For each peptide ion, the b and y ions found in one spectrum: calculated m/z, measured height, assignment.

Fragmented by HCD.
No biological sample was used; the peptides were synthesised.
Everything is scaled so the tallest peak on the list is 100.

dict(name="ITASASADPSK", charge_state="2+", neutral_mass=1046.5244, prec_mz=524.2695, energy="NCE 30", data={147.113: (16, "y1+"), 215.139: (51, "b2+"), 331.198: (46, "y3+"), 446.225: (7, "y4+"), 517.262: (10, "y5+"), 604.294: (25, "y6+"), 675.331: (26, "y7+"), 762.363: (45, "y8+"), 833.400: (100, "y9+"), 934.448: (48, "y10+")})

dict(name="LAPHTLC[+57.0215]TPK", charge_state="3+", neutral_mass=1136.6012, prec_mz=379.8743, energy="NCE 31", data={147.113: (20, "y1+"), 185.128: (31, "b2+"), 244.166: (66, "y2+"), 345.213: (12, "y3+"), 428.721: (100, "y7++"), 477.247: (45, "y8++"), 505.244: (12, "y4+"), 512.766: (12, "y9++"), 618.328: (20, "y5+"), 719.376: (71, "y6+"), 856.435: (25, "y7+")})

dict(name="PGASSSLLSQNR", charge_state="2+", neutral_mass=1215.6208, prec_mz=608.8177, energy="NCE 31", data={155.081: (86, "b2+"), 175.119: (34, "y1+"), 226.119: (100, "b3+"), 289.162: (11, "y2+"), 313.151: (40, "b4+"), 400.183: (15, "b5+"), 409.230: (3, "y7++"), 417.220: (18, "y3+"), 487.215: (12, "b6+"), 504.252: (88, "y4+"), 600.299: (72, "b7+"), 617.337: (77, "y5+"), 713.383: (14, "b8+"), 730.421: (37, "y6+"), 800.415: (5, "b9+"), 817.453: (56, "y7+"), 904.485: (54, "y8+"), 991.517: (60, "y9+"), 1062.554: (31, "y10+"), 1119.575: (65, "y11+")})

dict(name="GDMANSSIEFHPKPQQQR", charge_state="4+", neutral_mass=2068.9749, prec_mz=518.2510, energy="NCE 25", data={173.056: (17, "b2+"), 304.096: (26, "b3+"), 375.133: (6, "b4+"), 441.251: (30, "y7++"), 469.921: (8, "y11+++"), 498.932: (31, "y12+++"), 527.943: (59, "y13+++"), 565.957: (92, "y14+++"), 583.315: (25, "y9++"), 589.636: (95, "y15+++"), 633.316: (46, "y16+++"), 647.836: (56, "y10++"), 656.347: (7, "y5+"), 704.378: (62, "y11++"), 747.894: (100, "y12++"), 791.410: (99, "y13++"), 848.432: (31, "y14++"), 881.495: (16, "y7+"), 883.950: (15, "y15++")})

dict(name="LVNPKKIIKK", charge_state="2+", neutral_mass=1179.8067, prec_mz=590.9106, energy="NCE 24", data={147.113: (19, "y1+"), 213.160: (23, "b2+"), 275.208: (16, "y2+"), 327.203: (25, "b3+"), 388.292: (6, "y3+"), 427.813: (9, "y7++"), 484.834: (82, "y8++"), 517.858: (100, "b9++"), 534.369: (14, "y9++"), 680.445: (4, "b6+"), 793.529: (8, "b7+"), 854.619: (42, "y7+"), 906.614: (29, "b8+"), 968.661: (25, "y8+"), 1034.708: (16, "b9+")})

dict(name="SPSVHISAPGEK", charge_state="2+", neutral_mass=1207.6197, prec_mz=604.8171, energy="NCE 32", data={147.113: (27, "y1+"), 185.092: (28, "b2+"), 272.124: (25, "b3+"), 276.155: (8, "y2+"), 333.177: (9, "y3+"), 371.193: (11, "b4+"), 419.725: (59, "y8++"), 430.230: (90, "y4+"), 467.243: (2, "b10++"), 469.259: (17, "y9++"), 501.267: (19, "y5+"), 508.251: (32, "b5+"), 512.775: (29, "y10++"), 531.764: (2, "b11++"), 561.301: (50, "y11++"), 588.299: (77, "y6+"), 621.336: (25, "b6+"), 701.383: (70, "y7+"), 708.367: (10, "b7+"), 779.405: (20, "b8+"), 838.442: (100, "y8+"), 876.457: (2, "b9+"), 933.479: (6, "b10+"), 937.510: (18, "y9+"), 1024.542: (27, "y10+"), 1062.521: (10, "b11+"), 1121.595: (1, "y11+")})

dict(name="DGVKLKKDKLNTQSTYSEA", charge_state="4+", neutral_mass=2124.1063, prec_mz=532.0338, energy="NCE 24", data={219.098: (8, "y2+"), 306.130: (8, "y3+"), 447.601: (2, "b12+++"), 490.288: (4, "b13+++"), 513.303: (3, "b5+"), 519.298: (5, "b14+++"), 552.981: (31, "b15+++"), 607.335: (63, "b16+++"), 618.670: (3, "y16+++"), 636.346: (100, "b17+++"), 670.700: (4, "y18+++"), 679.360: (82, "b18+++"), 734.928: (5, "b13++"), 778.444: (7, "b14++"), 828.968: (24, "b15++"), 910.499: (20, "b16++"), 954.015: (9, "b17++")})

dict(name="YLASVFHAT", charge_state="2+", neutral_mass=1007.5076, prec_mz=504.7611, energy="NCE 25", data={120.066: (15, "y1+"), 191.103: (2, "y2+"), 277.155: (38, "b2+"), 328.162: (6, "y3+"), 348.192: (7, "b3+"), 423.229: (2, "y8++"), 475.230: (9, "y4+"), 574.298: (6, "y5+"), 661.330: (21, "y6+"), 732.367: (100, "y7+"), 845.452: (12, "y8+")})

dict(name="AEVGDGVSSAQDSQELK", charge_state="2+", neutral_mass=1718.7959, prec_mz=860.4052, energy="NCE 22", data={147.113: (8, "y1+"), 201.087: (20, "b2+"), 260.197: (7, "y2+"), 300.155: (10, "b3+"), 357.177: (7, "b4+"), 389.239: (5, "y3+"), 472.204: (14, "b5+"), 517.298: (3, "y4+"), 529.225: (11, "b6+"), 604.330: (7, "y5+"), 628.294: (42, "b7+"), 682.320: (3, "y13++"), 710.831: (27, "y14++"), 715.326: (12, "b8+"), 719.357: (13, "y6+"), 760.365: (64, "y15++"), 802.358: (6, "b9+"), 824.887: (3, "y16++"), 847.416: (15, "y7+"), 873.395: (5, "b10+"), 918.453: (19, "y8+"), 1001.453: (5, "b11+"), 1005.485: (30, "y9+"), 1092.517: (100, "y10+"), 1116.480: (5, "b12+"), 1191.585: (8, "y11+"), 1248.607: (19, "y12+"), 1363.634: (6, "y13+"), 1420.655: (18, "y14+"), 1460.614: (3, "b15+"), 1519.724: (3, "y15+"), 1573.698: (4, "b16+")})

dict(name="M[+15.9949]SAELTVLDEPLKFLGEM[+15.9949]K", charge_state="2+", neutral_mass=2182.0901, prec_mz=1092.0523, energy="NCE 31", data={147.113: (7, "y1+"), 235.075: (84, "b2+"), 294.148: (38, "y2+"), 306.112: (51, "b3+"), 423.191: (6, "y3+"), 435.154: (100, "b4+"), 480.212: (47, "y4+"), 548.238: (39, "b5+"), 593.296: (27, "y5+"), 649.286: (24, "b6+"), 661.837: (3, "y11++"), 718.379: (4, "y12++"), 740.365: (40, "y6+"), 748.355: (20, "b7+"), 767.913: (4, "y13++"), 818.437: (10, "y14++"), 861.439: (8, "b8+"), 868.460: (20, "y7+"), 874.979: (12, "y15++"), 939.500: (6, "y16++"), 975.019: (10, "y17++"), 976.466: (9, "b9+"), 981.544: (2, "y8+"), 1018.535: (5, "y18++"), 1078.597: (62, "y9+"), 1105.508: (7, "b10+"), 1207.639: (39, "y10+"), 1315.645: (3, "b12+"), 1322.666: (49, "y11+"), 1435.750: (70, "y12+"), 1534.819: (31, "y13+"), 1590.808: (4, "b14+"), 1635.866: (34, "y14+"), 1703.892: (5, "b15+"), 1748.950: (12, "y15+"), 1877.993: (4, "y16+"), 1889.957: (3, "b17+")})

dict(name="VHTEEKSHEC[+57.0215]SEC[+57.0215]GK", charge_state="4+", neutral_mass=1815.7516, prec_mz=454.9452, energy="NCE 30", data={204.134: (16, "y2+"), 237.135: (67, "b2+"), 364.165: (41, "y3+"), 493.208: (12, "y4+"), 527.549: (54, "y13+++"), 547.206: (21, "y9++"), 573.235: (100, "y14+++"), 580.240: (42, "y5+"), 611.253: (12, "y10++"), 675.774: (18, "y11++"), 740.296: (41, "y12++"), 869.313: (13, "y7+")})

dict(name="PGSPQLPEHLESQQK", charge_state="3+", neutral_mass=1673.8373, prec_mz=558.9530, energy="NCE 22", data={147.113: (8, "y1+"), 155.081: (25, "b2+"), 242.114: (46, "b3+"), 275.171: (2, "y2+"), 435.227: (14, "y7++"), 467.225: (10, "b5+"), 472.235: (23, "b9++"), 490.262: (6, "y4+"), 528.777: (13, "b10++"), 548.275: (53, "y9++"), 580.309: (20, "b6+"), 593.299: (10, "b11++"), 604.817: (10, "y10++"), 619.305: (17, "y5+"), 636.815: (3, "b12++"), 668.846: (6, "y11++"), 700.844: (8, "b13++"), 717.373: (100, "y12++"), 732.389: (15, "y6+"), 760.889: (42, "y13++"), 764.873: (8, "b14++"), 789.400: (55, "y14++"), 1095.543: (5, "y9+")})